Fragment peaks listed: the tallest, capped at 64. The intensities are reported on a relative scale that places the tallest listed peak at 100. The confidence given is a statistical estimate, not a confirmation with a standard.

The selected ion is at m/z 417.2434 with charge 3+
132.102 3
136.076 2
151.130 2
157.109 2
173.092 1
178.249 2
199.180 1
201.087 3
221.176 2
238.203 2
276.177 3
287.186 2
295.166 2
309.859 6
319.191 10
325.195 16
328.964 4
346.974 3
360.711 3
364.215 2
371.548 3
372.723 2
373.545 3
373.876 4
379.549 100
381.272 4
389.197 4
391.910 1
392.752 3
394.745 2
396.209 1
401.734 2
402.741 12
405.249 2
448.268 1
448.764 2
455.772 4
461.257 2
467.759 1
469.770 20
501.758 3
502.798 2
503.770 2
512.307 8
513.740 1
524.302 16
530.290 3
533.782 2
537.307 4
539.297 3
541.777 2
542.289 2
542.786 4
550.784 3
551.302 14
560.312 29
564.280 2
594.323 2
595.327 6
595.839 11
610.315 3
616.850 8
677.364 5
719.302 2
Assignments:
- 132.102: y1
- 295.166: y2
- 677.364: y5
- 157.109: b2++
- 287.186: b4++
- 405.249: b6-NH3++
- 469.770: b7-NH3++
- 551.302: b8-NH3++
- 136.076: imm Y
Candidate: RRIFPREYL
How sure: fairly high, 90%
Not ruled out: n/a
Formula: C58H92N18O13
Calculated mass: 1248.7091 Da
Bond coverage: 4 of 8
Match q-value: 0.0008
Source protein: Pleckstrin homology domain-containing family M member 3 (PLEKHM3, Q6ZWE6)
Location: 628-636
Residues the ladder does not order: I3-F4, P5-E7

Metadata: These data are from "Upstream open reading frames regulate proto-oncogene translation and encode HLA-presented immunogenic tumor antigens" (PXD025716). The sample analysed here came from Homo sapiens. Sample details: material: CD34-enriched hematopoietic progenitor cells from mobilized blood; clinical group: benign (no hematological malignancy); extract: HLA class I peptides (W6/32 immunoaffinity); method: nano-LC-MS/MS, Orbitrap Fusion Lumos, CID, positive. Undigested sample; no protease applied. These are CID spectra.